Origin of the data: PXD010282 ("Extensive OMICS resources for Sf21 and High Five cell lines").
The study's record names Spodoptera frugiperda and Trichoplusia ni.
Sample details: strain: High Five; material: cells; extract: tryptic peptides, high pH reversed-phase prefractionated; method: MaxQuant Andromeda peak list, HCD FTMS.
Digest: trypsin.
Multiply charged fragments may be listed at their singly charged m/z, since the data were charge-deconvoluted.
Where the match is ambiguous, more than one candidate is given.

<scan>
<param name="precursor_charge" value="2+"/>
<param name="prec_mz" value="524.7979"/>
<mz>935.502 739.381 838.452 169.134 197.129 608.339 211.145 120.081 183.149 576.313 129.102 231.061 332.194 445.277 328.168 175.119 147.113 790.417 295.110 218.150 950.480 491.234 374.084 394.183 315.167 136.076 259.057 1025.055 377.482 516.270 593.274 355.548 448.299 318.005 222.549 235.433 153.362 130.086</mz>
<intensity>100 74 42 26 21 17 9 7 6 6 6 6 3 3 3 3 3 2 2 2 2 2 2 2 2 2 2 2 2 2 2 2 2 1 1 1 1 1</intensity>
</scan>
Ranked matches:
#1 IPVMYLNAK - almost certain, 99%
Elemental formula: C49H81N11O12S; Monoisotopic mass: 1047.5787 Da; Precursor error: +2.4 ppm; Share of listed intensity explained: 88%; Bond coverage: 8 of 8; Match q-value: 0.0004; Stretches of unproven order: none
Marked peaks: 147.113 y1; 218.150 y2; 332.194 y3; 445.277 y4; 608.339 y5; 739.381 y6; 838.452 y7; 935.502 y8; 211.145 b2; 129.102 y1-H2O; 130.086 y1-NH3; 315.167 y3-NH3; 183.149 a2; 169.134 int PV-CO; 197.129 int PV; 295.110 int MY; 328.168 int PVM; 491.234 int PVMY; 136.076 immonium Y